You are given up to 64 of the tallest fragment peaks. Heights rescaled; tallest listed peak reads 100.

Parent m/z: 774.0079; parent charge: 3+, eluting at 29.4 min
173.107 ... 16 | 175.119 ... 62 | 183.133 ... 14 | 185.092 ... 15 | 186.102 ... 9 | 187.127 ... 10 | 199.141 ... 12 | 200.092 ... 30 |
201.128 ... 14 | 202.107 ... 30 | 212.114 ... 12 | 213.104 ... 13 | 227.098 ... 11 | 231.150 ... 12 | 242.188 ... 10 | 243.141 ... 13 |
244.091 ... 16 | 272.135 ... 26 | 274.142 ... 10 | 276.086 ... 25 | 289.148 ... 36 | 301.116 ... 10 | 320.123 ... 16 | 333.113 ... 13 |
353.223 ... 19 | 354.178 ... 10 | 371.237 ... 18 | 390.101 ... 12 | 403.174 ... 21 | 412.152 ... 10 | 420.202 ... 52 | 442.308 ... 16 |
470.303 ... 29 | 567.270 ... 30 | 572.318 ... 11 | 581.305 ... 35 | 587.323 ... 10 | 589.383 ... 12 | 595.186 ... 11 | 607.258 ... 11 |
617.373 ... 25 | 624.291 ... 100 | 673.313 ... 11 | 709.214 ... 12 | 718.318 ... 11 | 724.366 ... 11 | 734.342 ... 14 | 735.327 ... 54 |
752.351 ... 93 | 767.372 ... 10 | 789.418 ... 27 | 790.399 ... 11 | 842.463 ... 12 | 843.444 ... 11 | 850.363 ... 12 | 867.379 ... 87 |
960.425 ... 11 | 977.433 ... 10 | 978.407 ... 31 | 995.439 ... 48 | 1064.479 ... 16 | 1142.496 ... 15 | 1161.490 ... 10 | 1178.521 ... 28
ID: KLEVFGDC(cam)DNFQDQGFMNR
Reliability: 0.99
Mods: carbamidomethylation on C8; Mass error: -1.3 ppm; Cleavages seen: 13 of 18; Taxon: Mus musculus; Precursor neutral mass: 2319.002 Da
Peak annotations:
175.119 → y1
242.188 → b2
244.091 → QD internal
272.135 → y2-NH3
301.116 → DQG internal
320.123 → FGD internal
353.223 → b3-H2O
403.174 → y3-NH3
420.202 → y3
470.303 → b4
567.270 → y4
607.258 → y5-NH3
617.373 → b5
624.291 → y5
718.318 → b12-H2O 2+
735.327 → y6-NH3
752.351 → y6
789.418 → b7
850.363 → y7-NH3
867.379 → y7
977.433 → y8-H2O
978.407 → y8-NH3
995.439 → y8
1064.479 → b9
1142.496 → y9
1161.490 → b10-NH3
1178.521 → b10

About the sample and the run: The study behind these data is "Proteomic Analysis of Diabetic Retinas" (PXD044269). Species sampled: Mus musculus. Conditions of this sample: strain: C57BL/6J; material: retina; extract: global proteome (no glycan enrichment). Protease for the digest: trypsin. What were the spectra measured on? LTQ Orbitrap Velos.